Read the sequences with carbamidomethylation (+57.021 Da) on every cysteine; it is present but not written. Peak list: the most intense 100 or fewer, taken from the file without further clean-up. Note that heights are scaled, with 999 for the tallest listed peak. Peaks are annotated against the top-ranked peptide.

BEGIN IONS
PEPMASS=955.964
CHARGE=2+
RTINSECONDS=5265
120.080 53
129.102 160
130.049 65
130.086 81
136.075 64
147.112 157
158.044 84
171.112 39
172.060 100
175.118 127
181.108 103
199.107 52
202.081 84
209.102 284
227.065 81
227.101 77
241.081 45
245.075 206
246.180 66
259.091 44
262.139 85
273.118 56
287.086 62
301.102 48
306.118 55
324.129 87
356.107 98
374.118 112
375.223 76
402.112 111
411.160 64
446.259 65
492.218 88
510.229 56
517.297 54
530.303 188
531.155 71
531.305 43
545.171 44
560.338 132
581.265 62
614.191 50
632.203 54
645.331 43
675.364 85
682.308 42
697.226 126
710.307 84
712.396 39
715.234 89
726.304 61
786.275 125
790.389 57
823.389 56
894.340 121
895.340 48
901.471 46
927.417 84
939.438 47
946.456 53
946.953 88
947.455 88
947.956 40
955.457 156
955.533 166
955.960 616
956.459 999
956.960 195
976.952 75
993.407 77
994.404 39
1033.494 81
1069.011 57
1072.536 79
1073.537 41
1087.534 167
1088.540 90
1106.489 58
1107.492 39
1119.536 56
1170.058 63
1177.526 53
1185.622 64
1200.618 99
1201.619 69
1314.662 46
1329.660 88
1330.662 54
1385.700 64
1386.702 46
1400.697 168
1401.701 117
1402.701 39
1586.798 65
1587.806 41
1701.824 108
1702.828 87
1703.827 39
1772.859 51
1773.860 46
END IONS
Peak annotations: nothing assigned
Best candidate: no confident match
Neutral mass: 1909.913 Da

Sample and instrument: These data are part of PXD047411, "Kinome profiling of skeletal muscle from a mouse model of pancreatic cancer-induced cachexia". The sample was taken from Mus musculus. Proteins were cut into peptides with trypsin. The fragmentation method was HCD, and the measurements were made on Q Exactive HF.